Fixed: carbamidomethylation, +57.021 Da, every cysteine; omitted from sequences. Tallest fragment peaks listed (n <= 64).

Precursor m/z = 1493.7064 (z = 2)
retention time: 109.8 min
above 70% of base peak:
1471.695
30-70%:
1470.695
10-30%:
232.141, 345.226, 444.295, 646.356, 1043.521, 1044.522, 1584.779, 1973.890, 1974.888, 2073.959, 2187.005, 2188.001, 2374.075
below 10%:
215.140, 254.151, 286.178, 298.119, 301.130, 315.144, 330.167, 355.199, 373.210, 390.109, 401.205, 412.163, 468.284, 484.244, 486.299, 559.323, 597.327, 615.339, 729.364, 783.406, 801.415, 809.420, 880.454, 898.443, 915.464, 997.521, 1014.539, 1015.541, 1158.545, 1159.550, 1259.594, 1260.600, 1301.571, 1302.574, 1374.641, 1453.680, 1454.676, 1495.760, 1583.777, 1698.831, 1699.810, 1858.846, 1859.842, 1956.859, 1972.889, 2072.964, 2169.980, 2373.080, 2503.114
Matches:
  TLASLEWNVNCDIPNTDYAYSDVLGR (confidence 99%)
Modified residues: only the fixed ones
Chemical formula: C130H196N34O45S
Share of listed intensity explained: 67%
Cleavages seen: 21 of 25
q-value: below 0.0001
Residues whose order the peaks leave open: T1-L2, C11-D12, P14-N15, G25-R26
Identified fragments:
  1471.695 y13 M+1
  1470.695 y13
  232.141 y2
  444.295 y4
  1044.522 y9 M+1
  1043.521 y9
  345.226 y3
  646.356 y6
  809.420 y7
  215.140 b2
  880.454 y8
  597.327 b6-H2O
  1015.541 b9 M+1
  355.199 b4-H2O
  1583.777 y14
  1014.539 b9
  1454.676 y13-NH3 M+1
  1972.889 y17
  615.339 b6
  1453.680 y13-NH3
  373.210 b4
  801.415 b7
  468.284 b5-H2O
  1159.550 y10 M+1
  559.323 y5
  783.406 b7-H2O
  1260.600 y11 M+1
  401.205 int. ASLE
  286.178 b3
  898.443 b8-NH3
  1158.545 y10
  915.464 b8
  301.130 int. WN
  330.167 int. SLE
  1259.594 y11
  1858.846 y16
  390.109 int. NCD
  486.299 b5

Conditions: This one is from Bombyx mori. Conditions of this sample: material: whole animal; time: pupa, day 3 post-pupation; stage: pupa. Peptides were produced with trypsin as the protease. Tandem mass spectra were obtained on Orbitrap Exploris 480 by means of HCD fragmentation.